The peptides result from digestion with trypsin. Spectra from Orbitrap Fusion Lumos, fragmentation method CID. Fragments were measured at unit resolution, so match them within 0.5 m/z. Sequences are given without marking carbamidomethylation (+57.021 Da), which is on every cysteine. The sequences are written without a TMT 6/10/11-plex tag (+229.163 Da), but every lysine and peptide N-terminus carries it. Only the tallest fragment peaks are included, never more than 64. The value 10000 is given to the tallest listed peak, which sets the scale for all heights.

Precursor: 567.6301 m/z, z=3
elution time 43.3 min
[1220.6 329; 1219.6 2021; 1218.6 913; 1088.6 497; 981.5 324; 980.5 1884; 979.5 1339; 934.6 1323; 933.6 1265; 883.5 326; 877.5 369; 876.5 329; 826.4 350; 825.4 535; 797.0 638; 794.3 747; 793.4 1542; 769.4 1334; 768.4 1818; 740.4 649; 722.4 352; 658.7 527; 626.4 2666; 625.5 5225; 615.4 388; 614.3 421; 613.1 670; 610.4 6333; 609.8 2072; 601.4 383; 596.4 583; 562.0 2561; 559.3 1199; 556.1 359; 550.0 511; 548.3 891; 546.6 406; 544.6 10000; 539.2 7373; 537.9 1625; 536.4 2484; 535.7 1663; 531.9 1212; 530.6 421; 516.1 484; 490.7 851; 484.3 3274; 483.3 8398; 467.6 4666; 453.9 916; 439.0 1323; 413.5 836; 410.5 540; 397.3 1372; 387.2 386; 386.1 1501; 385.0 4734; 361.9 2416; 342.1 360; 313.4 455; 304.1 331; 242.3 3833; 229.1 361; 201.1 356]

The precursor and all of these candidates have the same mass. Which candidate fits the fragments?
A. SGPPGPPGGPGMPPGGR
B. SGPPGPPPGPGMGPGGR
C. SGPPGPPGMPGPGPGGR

Choose A, SGPPGPPGGPGMPPGGR.

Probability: 99%
Fragment annotation:
- y5, 483.3
- y5(2+), 242.3
- y8, 768.4
- y8(2+), 385.0
- y9, 825.4
- y9(2+), 413.5
- y11, 979.5
- y11(2+), 490.7
- y12(2+), 539.2
- b5, 625.5
- b6, 722.4
- b6(2+), 361.9
- b8, 876.5
- b8(2+), 439.0
- b9, 933.6
- b9(2+), 467.6
- b11(2+), 544.6
- b12, 1218.6
- b12(2+), 609.8
- y6-H2O, 596.4
- p-H2O(3+), 562.0
- y5 13C, 484.3
- b5 13C, 626.4
- y9 13C, 826.4